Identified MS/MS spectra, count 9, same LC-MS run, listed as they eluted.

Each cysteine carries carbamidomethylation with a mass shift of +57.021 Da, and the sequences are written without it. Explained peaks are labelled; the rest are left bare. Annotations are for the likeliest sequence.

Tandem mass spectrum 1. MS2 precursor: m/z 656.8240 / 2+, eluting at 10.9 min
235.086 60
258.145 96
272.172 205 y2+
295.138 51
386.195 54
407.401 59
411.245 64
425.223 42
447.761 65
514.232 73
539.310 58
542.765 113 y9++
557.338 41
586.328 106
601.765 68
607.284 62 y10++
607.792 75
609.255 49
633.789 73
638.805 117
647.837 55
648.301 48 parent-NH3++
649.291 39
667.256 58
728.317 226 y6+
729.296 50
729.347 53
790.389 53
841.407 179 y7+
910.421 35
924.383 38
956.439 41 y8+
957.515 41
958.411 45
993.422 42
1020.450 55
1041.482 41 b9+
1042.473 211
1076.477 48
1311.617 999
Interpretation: VEKDIPEDDPR
Match confidence: 99%
Other candidates: nothing close

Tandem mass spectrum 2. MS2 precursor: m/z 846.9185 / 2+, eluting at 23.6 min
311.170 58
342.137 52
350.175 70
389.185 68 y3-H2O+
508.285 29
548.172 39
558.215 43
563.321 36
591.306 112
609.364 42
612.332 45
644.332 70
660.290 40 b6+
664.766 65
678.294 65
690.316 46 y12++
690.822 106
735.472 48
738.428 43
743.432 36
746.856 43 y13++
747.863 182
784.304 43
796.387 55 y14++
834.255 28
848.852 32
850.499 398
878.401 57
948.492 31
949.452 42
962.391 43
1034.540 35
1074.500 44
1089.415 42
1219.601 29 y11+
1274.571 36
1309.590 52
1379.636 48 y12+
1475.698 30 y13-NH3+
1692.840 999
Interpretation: TVICGENSKPSLEMK
Match confidence: 90%
Other candidates: nothing close

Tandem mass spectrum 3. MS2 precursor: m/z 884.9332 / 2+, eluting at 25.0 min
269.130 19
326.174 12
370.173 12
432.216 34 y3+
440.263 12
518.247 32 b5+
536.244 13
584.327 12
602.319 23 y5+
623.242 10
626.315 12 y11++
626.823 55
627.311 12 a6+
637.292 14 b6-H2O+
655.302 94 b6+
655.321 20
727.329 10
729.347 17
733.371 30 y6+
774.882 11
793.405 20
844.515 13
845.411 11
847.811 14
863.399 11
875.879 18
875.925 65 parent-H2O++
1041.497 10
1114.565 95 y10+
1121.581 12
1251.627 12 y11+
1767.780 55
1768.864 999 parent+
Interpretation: TSSLEHPGVQMVAQER
Match confidence: 90%
Other candidates: nothing close

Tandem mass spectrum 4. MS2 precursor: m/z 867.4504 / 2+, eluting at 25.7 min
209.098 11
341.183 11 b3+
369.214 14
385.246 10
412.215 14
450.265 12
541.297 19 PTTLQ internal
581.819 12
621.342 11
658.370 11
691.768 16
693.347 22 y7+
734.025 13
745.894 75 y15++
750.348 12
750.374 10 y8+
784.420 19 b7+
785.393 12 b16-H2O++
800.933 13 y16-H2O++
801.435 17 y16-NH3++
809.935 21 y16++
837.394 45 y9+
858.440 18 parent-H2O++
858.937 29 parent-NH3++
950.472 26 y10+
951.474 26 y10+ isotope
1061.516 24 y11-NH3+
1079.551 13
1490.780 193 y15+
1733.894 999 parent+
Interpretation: DKPTTLQLSGGSIDSSK
Match confidence: 90%
Other candidates: nothing close

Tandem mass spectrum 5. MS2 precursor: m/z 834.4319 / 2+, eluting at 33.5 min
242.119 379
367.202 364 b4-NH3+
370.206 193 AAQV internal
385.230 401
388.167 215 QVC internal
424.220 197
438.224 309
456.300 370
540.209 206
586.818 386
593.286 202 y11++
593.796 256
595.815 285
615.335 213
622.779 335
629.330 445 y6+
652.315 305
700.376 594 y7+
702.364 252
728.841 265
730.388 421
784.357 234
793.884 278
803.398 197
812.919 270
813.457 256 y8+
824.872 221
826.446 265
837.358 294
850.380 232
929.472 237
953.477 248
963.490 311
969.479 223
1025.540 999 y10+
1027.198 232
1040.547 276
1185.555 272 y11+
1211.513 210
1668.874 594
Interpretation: LAAQVCPDLAPAQASR
Match confidence: 90%
Other candidates: nothing close

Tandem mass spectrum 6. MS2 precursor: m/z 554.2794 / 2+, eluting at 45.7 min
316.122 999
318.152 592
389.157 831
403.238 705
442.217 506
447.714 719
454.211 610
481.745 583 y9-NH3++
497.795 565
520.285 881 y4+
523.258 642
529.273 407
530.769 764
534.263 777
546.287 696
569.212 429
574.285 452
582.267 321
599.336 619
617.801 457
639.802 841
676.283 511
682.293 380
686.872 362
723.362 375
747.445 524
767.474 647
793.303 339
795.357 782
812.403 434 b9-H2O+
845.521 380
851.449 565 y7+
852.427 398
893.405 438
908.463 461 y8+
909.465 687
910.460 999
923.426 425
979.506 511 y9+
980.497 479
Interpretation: AGAGSMIELMK
Match confidence: 90%
Other candidates: nothing close

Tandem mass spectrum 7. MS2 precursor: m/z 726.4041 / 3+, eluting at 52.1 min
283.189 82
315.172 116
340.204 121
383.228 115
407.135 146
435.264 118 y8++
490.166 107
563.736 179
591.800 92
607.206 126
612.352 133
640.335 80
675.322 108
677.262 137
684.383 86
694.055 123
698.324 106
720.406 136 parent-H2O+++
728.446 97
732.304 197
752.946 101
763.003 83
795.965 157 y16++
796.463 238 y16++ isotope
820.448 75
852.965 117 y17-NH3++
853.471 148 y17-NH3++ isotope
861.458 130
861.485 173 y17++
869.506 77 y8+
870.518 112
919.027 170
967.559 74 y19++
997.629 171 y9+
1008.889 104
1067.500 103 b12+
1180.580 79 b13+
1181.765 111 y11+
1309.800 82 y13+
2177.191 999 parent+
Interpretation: AGDVLMSGHGAAIKPGNVLTLR
Match confidence: 90%
Other candidates: nothing close

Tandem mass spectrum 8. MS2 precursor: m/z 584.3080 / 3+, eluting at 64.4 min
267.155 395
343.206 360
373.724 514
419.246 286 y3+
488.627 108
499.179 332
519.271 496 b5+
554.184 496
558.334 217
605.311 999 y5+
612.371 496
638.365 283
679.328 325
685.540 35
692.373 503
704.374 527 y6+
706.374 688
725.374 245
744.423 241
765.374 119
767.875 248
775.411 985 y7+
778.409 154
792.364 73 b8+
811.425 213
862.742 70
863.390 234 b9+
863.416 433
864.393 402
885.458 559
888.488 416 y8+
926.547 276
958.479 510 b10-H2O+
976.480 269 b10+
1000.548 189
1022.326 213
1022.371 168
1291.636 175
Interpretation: HNPIGDTGALAVADMLR
Match confidence: 90%
Other candidates: nothing close

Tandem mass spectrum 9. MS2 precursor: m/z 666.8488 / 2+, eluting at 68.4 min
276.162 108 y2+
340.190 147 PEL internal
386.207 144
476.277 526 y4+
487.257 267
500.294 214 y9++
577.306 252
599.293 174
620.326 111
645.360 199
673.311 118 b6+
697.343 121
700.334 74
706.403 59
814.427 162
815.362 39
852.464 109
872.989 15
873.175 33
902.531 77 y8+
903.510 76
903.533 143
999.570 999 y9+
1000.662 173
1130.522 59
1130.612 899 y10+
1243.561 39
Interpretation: AMMPELLASIEK
Match confidence: 90%
Other candidates: nothing close

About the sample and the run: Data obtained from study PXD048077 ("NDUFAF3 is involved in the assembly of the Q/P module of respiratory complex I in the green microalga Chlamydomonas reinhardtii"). The sample originates from Chlamydomonas reinhardtii. Sample conditions: material: purified mitochondria; extract: immunoprecipitation eluate. The protein sample was treated with trypsin for digestion. The experiment used Q Exactive as its mass spectrometer.